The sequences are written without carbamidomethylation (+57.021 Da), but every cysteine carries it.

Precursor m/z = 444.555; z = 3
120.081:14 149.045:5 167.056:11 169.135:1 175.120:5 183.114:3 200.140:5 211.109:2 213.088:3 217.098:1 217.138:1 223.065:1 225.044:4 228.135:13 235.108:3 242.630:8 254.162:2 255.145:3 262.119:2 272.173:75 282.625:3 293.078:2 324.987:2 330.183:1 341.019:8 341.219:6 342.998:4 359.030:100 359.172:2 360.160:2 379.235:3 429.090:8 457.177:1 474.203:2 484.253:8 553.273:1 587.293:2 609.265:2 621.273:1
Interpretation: INLMDFNPDPR
Probability correct: 99%
Modified residues: none
Backbone bonds with an ion: 6 of 10
Taxon: Homo sapiens
Precursor neutral mass: 1330.643 Da
Peaks accounted for: 175.120 y1+ | 272.173 y2+ | 484.253 y4+ | 242.630 y4++ | 228.135 b2+ | 341.219 b3+ | 587.293 b5+ | 254.162 y2-H2O+ | 255.145 y2-NH3+ | 211.109 b2-NH3+ | 200.140 a2+ | 213.088 internal PD | 262.119 internal FN | 359.172 internal FNP | 360.160 internal LMD | 474.203 internal NLMD | 120.081 imm. F

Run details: The specimen is from Homo sapiens. The proteins underwent trypsin digestion. The peptide ions were fragmented by HCD.